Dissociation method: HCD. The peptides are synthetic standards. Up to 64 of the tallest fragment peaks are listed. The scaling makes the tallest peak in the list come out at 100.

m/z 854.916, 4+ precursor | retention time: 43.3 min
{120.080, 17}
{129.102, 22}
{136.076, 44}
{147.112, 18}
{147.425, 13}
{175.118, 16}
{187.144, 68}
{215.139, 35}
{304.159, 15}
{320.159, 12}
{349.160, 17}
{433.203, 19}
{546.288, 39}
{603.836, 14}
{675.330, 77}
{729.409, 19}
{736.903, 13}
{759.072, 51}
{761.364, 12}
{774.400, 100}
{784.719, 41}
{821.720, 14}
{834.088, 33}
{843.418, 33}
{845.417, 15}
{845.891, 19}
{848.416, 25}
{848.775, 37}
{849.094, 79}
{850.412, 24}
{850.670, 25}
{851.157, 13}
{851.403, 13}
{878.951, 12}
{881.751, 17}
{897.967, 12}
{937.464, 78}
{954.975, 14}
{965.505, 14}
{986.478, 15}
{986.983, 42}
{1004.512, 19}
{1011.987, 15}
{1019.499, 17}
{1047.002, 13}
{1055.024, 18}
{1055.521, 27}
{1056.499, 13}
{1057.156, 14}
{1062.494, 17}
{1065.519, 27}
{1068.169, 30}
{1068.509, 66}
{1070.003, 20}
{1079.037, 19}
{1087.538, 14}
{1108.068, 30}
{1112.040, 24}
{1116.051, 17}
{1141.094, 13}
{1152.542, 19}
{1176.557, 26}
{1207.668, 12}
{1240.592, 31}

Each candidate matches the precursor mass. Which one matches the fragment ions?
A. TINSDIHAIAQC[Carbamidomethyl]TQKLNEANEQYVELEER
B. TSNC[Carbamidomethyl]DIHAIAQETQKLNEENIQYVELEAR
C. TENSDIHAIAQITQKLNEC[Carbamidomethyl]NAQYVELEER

Option A. Matches among the b and y ions: 21 for A, 1 for B and 15 for C.

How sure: 0.99
Fragment assignments: 136.076 Y immonium, 175.118 y1, 187.144 a2, 215.139 b2, 304.159 y2, 433.203 y3, 546.288 y4, 675.330 y5, 774.400 y6, 784.719 b21+++, 850.412 parent-H2O++++, 850.670 parent-NH3++++, 881.751 b23+++, 897.967 b16++, 937.464 y7, 954.975 b17++, 965.505 b9, 1019.499 b18++, 1047.002 y17++, 1055.024 b19++, 1055.521 b19++ isotope, 1065.519 y8, 1068.169 y27+++, 1068.509 y27+++ isotope, 1112.040 b20++, 1176.557 b21++, 1240.592 b22++